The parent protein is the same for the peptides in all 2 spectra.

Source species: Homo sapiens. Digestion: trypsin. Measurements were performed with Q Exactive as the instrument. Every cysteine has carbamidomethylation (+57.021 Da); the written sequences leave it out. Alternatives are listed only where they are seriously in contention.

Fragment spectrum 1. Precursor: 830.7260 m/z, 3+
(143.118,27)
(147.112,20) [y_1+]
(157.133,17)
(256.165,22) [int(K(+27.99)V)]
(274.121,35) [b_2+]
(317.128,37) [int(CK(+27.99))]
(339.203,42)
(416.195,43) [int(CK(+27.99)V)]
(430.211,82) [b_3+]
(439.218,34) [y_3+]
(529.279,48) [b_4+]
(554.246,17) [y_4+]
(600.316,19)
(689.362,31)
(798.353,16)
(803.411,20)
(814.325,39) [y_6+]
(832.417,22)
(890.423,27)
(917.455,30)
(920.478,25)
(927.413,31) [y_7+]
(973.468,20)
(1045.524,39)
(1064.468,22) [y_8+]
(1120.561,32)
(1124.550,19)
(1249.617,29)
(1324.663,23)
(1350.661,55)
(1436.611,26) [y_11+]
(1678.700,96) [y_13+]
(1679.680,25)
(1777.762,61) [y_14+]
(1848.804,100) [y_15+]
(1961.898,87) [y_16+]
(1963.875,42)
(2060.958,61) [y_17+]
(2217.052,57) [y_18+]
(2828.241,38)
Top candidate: ICK(+27.99)VLAVNQENEHLMEDYEK
Probability correct: 90%

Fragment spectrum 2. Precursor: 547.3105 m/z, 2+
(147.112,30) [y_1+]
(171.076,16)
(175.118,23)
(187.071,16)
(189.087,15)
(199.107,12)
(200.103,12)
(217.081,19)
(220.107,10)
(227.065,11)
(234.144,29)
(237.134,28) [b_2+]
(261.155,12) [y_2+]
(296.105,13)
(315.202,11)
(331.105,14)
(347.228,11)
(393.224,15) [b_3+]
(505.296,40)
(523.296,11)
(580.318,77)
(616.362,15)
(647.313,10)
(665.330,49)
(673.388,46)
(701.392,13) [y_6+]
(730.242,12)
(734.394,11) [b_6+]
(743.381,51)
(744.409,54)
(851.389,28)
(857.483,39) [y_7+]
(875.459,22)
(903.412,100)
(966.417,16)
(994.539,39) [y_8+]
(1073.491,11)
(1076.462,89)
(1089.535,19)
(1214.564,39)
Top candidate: VHK(+27.99)INNVNK
Probability correct: 90%

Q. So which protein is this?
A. Alpha-actinin-4 (ACTN4, O43707).

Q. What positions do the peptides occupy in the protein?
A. VHKINNVNK (106-114), ICKVLAVNQENEHLMEDYEK (281-300).

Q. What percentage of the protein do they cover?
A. The coverage comes to 29 of 911 residues, or 3%.